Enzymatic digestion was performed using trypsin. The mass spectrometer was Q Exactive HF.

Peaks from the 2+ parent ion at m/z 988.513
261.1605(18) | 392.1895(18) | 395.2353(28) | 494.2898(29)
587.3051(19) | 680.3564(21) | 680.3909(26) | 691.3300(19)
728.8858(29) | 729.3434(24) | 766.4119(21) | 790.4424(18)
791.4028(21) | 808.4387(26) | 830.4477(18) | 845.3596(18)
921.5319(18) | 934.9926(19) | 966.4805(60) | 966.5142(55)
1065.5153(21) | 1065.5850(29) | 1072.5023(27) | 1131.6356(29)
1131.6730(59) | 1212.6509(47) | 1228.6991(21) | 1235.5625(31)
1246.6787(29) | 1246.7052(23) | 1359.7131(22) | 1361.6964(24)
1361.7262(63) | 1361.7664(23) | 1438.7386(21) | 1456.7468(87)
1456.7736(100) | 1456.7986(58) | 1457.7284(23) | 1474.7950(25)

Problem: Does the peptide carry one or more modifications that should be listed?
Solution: Nope.

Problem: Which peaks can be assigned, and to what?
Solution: 395.24 = y3 | 494.29 = y4 | 728.89 = y12-H2O++ | 766.41 = y13++ | 791.40 = y6-NH3 | 808.44 = y6 | 830.45 = y14++ | 845.36 = b9 | 921.53 = y7 | 1131.67 = y9 | 1246.68 = y10 | 1361.70 = y11 | 1456.77 = y12-H2O | 1474.80 = y12

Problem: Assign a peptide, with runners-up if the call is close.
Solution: SASAQGLDDPILQWVTFK 99%

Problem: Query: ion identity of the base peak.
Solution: It is y12-H2O at m/z 1456.7736: the last 12 residues (LDDPILQWVTFK), charge 1+ after loss of water.

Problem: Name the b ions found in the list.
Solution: b9.

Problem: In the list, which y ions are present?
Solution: y3, y4, y6, y7, y9, y10, y11, y12, y13 and y14.

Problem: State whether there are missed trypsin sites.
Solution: None were missed.